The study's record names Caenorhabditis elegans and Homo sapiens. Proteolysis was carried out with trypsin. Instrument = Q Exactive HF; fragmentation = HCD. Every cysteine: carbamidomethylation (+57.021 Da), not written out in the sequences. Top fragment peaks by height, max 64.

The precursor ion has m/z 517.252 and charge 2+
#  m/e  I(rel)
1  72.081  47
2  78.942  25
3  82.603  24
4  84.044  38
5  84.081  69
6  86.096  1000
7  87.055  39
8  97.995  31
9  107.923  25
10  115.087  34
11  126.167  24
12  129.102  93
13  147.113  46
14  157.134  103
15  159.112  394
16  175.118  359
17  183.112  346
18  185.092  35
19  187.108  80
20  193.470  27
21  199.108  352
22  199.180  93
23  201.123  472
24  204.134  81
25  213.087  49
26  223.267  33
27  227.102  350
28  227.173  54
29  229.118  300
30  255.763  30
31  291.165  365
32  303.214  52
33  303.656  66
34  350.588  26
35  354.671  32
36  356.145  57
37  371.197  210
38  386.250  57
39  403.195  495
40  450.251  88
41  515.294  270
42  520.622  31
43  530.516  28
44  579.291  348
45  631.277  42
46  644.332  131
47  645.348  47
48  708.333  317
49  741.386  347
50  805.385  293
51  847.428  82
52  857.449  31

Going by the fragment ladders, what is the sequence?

Converting the precursor at m/z 517.252 (2+) to neutral mass gives 1032.489 Da.

We read the y series from the C-terminus, starting from water plus a proton (19.018):
y1 175.118: +156.100 = R
y2 303.214: +128.096 = K
y3 450.251: +147.037 = M(+15.99)
y4 579.291: +129.040 = E
y5 708.333: +129.042 = E
y6 805.385: +97.052 = P
Interval from the last y ion to the full peptide (MH+): 228.11 = a gap, perhaps D + L/I, or E + V, or M + P

The steps fix [gap 228.11]PEEM[Oxidation]KR, where a mass stands for residues that they leave open.

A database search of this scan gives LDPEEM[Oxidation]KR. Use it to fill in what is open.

LD weighs 228.111, for the gap of 228.11.
Calculated mass 1032.491 Da; observed 1032.489 Da.

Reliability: 95%
Labelled peaks: 86.096: imm L/I, 403.195: y6^2+, 201.123: a2, 175.118: y1, 199.108: int PE-28, 227.102: int PE, 579.291: y4, 741.386: y6-64, 708.333: y5, 229.118: b2, 805.385: y6, 515.294: y4-64, 371.197: y6-64^2+, 644.332: y5-64, 450.251: y3, 84.081: imm K-17, 356.145: int PEE, 386.250: y3-64, 303.214: y2, 213.087: int DP, 631.277: int PEEM[Oxidation]K, 84.044: imm E-18, 185.092: int DP-28, 354.671: y5^2+